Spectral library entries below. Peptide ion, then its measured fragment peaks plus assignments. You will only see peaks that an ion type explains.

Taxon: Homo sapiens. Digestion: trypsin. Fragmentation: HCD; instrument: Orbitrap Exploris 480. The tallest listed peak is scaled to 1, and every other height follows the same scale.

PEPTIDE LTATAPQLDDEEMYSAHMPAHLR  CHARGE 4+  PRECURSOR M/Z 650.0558
110.071	0.181 [imm H]
136.075	0.181 [imm Y]
169.096	0.205 [internal AP]
175.118	0.232 [y(1)]
187.143	0.221 [a(2)]
197.127	0.197 [b(2)-H2O]
215.139	0.307 [b(2)]
226.118	0.556 [internal PQ]
268.165	0.280 [b(3)-H2O]
339.202	0.213 [internal PQL]
440.247	0.387 [b(5)-H2O]
454.228	0.179 [internal PQLD]
458.260	0.331 [b(5)]
510.260	0.225 [y(9) 2+]
591.794	0.389 [y(10) 2+]
593.350	1.000 [y(5)]
657.313	0.566 [y(11) 2+]
683.369	0.345 [b(7)]
713.989	0.761 [y(18) 3+]
721.841	0.267 [y(12) 2+]
724.392	0.357 [y(6)]
786.354	0.245 [y(13) 2+]
843.871	0.438 [y(14) 2+]
861.443	0.380 [y(7)]
892.383	0.174 [y(15)-H2O 2+]
901.386	0.893 [y(15) 2+]
932.482	0.231 [y(8)]
957.923	0.675 [y(16) 2+]
1019.516	0.255 [y(9)]
1070.492	0.205 [y(18) 2+]
Conf.: firm, 99%

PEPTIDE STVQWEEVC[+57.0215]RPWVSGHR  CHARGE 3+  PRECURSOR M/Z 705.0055
159.091	0.024 [imm W]
161.092	0.088 [a(2)]
171.076	0.081 [b(2)-H2O]
175.118	0.084 [y(1)]
189.087	0.168 [b(2)]
228.134	0.153 [internal VQ]
270.145	0.240 [b(3)-H2O]
288.153	0.026 [b(3)]
398.205	0.030 [b(4)-H2O]
411.203	0.024 [y(7)-NH3 2+]
416.212	0.063 [b(4)]
456.230	0.035 [y(4)]
497.768	0.056 [y(8) 2+]
577.784	0.118 [y(9) 2+]
602.294	0.033 [b(5)]
627.318	0.123 [y(10) 2+]
691.840	0.248 [y(11) 2+]
699.336	0.027 [prec-NH3 3+]
747.361	0.043 [y(12)-H2O 2+]
747.852	0.039 [y(12)-NH3 2+]
756.361	0.514 [y(12) 2+]
838.432	0.080 [y(7)]
840.888	0.048 [y(13)-NH3 2+]
849.401	1.000 [y(13) 2+]
904.428	0.113 [y(14)-H2O 2+]
904.919	0.280 [y(14)-NH3 2+]
913.431	0.534 [y(14) 2+]
962.965	0.198 [y(15) 2+]
Conf.: firm, 99%